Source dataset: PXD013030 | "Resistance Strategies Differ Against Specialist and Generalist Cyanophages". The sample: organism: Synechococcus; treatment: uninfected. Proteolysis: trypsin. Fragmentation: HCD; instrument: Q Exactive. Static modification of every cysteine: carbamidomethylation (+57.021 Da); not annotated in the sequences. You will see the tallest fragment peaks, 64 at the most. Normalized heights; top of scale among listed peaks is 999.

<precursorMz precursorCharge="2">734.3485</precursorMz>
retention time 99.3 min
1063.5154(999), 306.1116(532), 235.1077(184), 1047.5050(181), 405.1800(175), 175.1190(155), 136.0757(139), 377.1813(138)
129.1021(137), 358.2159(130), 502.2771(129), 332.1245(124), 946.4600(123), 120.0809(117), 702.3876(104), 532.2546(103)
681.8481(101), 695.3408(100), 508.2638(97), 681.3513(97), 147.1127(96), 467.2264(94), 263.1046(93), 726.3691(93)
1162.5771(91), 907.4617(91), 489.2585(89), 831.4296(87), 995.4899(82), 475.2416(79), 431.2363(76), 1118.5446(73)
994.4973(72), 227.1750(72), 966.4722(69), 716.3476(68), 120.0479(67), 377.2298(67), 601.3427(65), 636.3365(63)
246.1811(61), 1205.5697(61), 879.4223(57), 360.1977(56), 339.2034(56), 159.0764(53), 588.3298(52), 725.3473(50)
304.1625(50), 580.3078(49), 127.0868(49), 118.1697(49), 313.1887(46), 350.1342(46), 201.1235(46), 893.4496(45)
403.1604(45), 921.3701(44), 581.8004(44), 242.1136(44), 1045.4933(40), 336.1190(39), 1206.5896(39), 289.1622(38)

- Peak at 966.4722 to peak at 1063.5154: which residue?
  The gap amounts to 97.0432; the matching residue is proline (P) at residue mass 97.0528.

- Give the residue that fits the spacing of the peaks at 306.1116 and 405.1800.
  Difference 99.0684, in line with valine (V) (residue mass 99.0684).

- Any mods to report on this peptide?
  Yes. The peptide carries the following: oxidation on M3.

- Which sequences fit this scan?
  TGM[Oxidation]VPSGWSATTTR
Certainty: 99%
Competing matches: none in contention

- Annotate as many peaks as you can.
  1063.5154 is y10, 306.1116 is b3, 405.1800 is b4, 175.1190 is y1, 532.2546 is y10 2+, 1162.5771 is y11, 966.4722 is y9, 636.3365 is y6, 879.4223 is y8, 159.0764 is b2, 725.3473 is precursor-H2O 2+, 581.8004 is y11 2+, 242.1136 is b3-CH4SO, 1045.4933 is y10-H2O